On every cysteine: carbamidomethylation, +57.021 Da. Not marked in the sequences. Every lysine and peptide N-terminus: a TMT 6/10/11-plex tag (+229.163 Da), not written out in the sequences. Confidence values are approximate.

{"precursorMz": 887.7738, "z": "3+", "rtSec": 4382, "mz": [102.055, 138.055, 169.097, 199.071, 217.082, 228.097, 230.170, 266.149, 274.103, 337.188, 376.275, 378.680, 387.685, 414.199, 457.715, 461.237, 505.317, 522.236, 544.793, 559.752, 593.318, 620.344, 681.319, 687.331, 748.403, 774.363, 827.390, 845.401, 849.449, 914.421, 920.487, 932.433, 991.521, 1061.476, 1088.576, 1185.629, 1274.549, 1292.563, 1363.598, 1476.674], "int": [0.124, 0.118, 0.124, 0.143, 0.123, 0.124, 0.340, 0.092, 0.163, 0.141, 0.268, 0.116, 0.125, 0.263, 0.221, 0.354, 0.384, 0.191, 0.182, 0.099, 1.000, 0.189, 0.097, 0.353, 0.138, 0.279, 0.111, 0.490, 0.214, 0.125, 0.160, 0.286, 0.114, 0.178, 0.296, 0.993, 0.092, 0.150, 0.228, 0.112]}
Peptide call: ACPESASEGSSALPPAATQDEK, probability 0.99
Mods: only the fixed ones
Monoisotopic mass: 2660.3005 Da
Precursor error: -0.4 ppm
Protein's organism: Mus musculus
Fragment ions: y9++ = 593.32, y9 = 1185.63, b6 = 845.40, y2 = 505.32, b2 = 461.24, b4 = 687.33, intact tag = 230.17, y8 = 1088.58, b7 = 932.43, b5 = 774.36, y1 = 376.28, b12 = 1363.60, y5 = 849.45, y3 = 620.34, y8++ = 544.79, b8 = 1061.48, internal SEG = 274.10, y6 = 920.49, b11 = 1292.56, internal ES-H2O = 199.07, internal PPAA = 337.19, y4 = 748.40, b7-H2O = 914.42, internal PA = 169.10, Imm-E = 102.06, internal ES = 217.08, y7 = 991.52, b13 = 1476.67, b6-H2O = 827.39, internal PPA = 266.15, b11-H2O = 1274.55

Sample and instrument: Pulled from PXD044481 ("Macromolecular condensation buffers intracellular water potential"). Material from Mus musculus was analysed. Sample conditions: material: primary lung fibroblasts; tmt channels: control, hypoosmotic, hyperosmotic, low temperature, high temperature (duplicates) mixed in one run. Digestion enzyme: trypsin. Peptides were fragmented with HCD and the spectra were recorded on Q Exactive.